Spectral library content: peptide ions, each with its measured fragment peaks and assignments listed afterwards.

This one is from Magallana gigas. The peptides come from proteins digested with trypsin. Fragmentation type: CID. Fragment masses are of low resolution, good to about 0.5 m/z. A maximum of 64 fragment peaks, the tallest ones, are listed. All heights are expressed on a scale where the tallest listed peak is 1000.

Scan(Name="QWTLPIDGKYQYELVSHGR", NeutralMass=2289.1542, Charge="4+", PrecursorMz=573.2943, ions=[(278.31,22),(334.87,46),(369.26,33,"y3"),(399.04,54),(456.36,151,"y4"),(457.42,24,"y4 isotope"),(458.28,28),(466.51,22),(467.36,36),(474.13,18),(479.88,280,"y12+++"),(481.09,19),(488.53,23),(493.37,23),(494.24,48),(495.29,27),(511.34,106,"b4-H2O or b9-H2O++"),(512.30,61),(518.22,37),(529.52,17),(535.58,59),(536.65,23),(552.31,18),(555.40,122,"y5"),(556.39,46,"y5 isotope"),(560.27,36),(561.64,26),(562.61,25),(563.96,78),(564.72,250),(582.54,17),(588.34,1000,"y15+++"),(626.17,109),(627.12,30),(656.21,18),(657.07,26),(659.64,224,"y17+++"),(668.53,52,"y6"),(669.58,24,"y6 isotope"),(690.64,17),(691.97,17),(696.02,46),(709.62,62),(710.32,24),(719.06,18),(721.47,34),(722.51,19),(738.40,18),(739.26,18),(745.44,54),(746.42,18),(758.29,26),(759.05,60),(773.86,28),(774.73,33),(776.68,146,"y13++"),(802.94,68),(803.63,59),(836.52,76,"b7-H2O"),(837.51,23),(859.74,57),(946.57,24),(1094.45,26),(1207.64,22)])
Confidence in the match: 0.99

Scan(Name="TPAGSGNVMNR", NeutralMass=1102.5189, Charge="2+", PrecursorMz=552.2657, ions=[(171.20,19,"a2"),(175.21,23,"y1"),(199.09,71,"b2"),(206.17,16),(226.12,21),(252.17,60,"b3-H2O"),(270.17,103,"b3"),(272.30,16),(289.32,71,"y2"),(309.29,16),(322.23,40),(327.26,38,"b4"),(352.33,18),(370.24,24),(378.25,48),(379.26,21),(380.49,34),(389.38,21,"y7++"),(396.21,32,"b5-H2O"),(414.34,48,"b5"),(420.29,216,"y3"),(421.35,35,"y3 isotope"),(435.51,26),(444.26,100,"y9-H2O++"),(445.06,39),(453.33,103,"b6-H2O or y9++"),(484.62,16),(486.54,19),(493.04,67),(495.28,18),(502.00,665,"y10++"),(519.40,100,"y4"),(520.49,26,"y4 isotope"),(521.50,47),(522.63,17),(525.59,25),(530.09,65),(530.88,24),(533.54,108),(534.61,287),(535.41,65),(540.56,23),(542.35,102),(543.54,1000,"precursor-H2O++"),(544.47,39),(568.26,16),(633.39,80,"y5"),(666.48,26,"b8-H2O"),(667.46,31,"b8-NH3"),(684.39,36,"b8"),(685.42,17,"b8 isotope"),(690.45,273,"y6"),(691.42,65,"y6 isotope"),(703.59,17),(777.46,204,"y7"),(778.46,58,"y7 isotope"),(797.44,20,"b9-H2O"),(798.38,24,"b9-NH3"),(816.45,21,"y8-H2O"),(834.48,430,"y8"),(835.49,131,"y8 isotope"),(887.46,25,"y9-H2O"),(905.50,360,"y9"),(906.58,107,"y9 isotope")])
Confidence in the match: 0.99

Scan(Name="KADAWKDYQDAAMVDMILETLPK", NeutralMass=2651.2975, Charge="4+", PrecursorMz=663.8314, ions=[(244.19,99,"y2"),(350.89,25),(357.36,57,"y3"),(407.48,24,"y7++"),(458.32,56,"y4"),(472.90,15),(563.06,18),(569.40,16),(570.59,25),(582.81,29),(587.46,213,"y5"),(588.46,43,"y5 isotope"),(608.12,28),(614.33,64),(621.22,25),(636.68,56),(642.67,19),(645.94,58),(647.28,14),(651.43,63),(652.05,293,"b17+++"),(682.55,58),(683.52,15),(689.03,19),(689.70,132,"b18+++"),(697.83,24),(700.48,347,"y6 or b6"),(701.53,90),(715.95,47),(732.65,132,"b19+++"),(743.71,16),(748.17,261,"b13++"),(749.80,24),(751.52,32),(754.24,21),(755.20,19),(757.09,14),(760.39,174,"b20-H2O+++ or b20-NH3+++"),(766.32,271,"b20+++"),(774.43,17),(775.81,32),(776.41,612),(777.61,21),(779.49,18),(792.00,24),(798.00,802),(799.44,21),(804.09,126,"b21+++"),(813.55,75,"y7"),(855.18,509,"b15++"),(856.16,36),(885.26,15),(911.81,15),(912.79,16),(920.75,1000,"b16++"),(944.60,15,"y8"),(968.22,35),(976.99,204,"b17++ or y17++"),(977.62,187),(1033.78,38,"b18++"),(1098.44,32),(1130.86,14),(1139.96,100,"b20-H2O++ or b20-NH3++"),(1148.80,38,"b20++")])
Confidence in the match: 0.99

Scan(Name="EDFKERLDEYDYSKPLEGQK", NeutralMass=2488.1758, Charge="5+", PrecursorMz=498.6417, ions=[(279.18,54),(332.25,121,"y3"),(350.76,293),(369.36,46),(383.14,42),(388.99,102,"y10+++"),(398.28,34),(400.48,85,"y7++"),(421.47,64),(427.40,56),(430.64,53),(433.47,156),(436.64,33),(437.50,38),(442.60,67),(443.81,465),(444.46,121),(460.19,36),(461.41,40,"y4"),(462.68,136),(469.20,59),(475.06,161),(476.28,41),(480.23,43),(481.23,365,"b11+++"),(482.64,55),(485.55,39),(486.47,64),(488.03,357),(489.58,152),(490.35,58),(508.51,60),(516.54,76),(525.55,1000,"y9++"),(526.49,72),(531.38,79),(535.51,39),(536.18,53),(552.04,40),(555.31,54),(557.51,42),(562.32,62),(564.02,64),(565.22,42),(573.03,731),(574.08,280),(581.97,476,"b9++"),(583.05,839,"y10++"),(597.23,42),(601.25,42),(616.55,253),(627.43,58),(633.67,33),(639.88,37),(645.71,93),(654.57,228),(655.62,41),(659.38,37),(663.59,174,"b10++"),(664.97,69),(671.42,86,"y6"),(702.89,45),(712.15,205),(721.05,616,"b11++")])
Confidence in the match: 0.99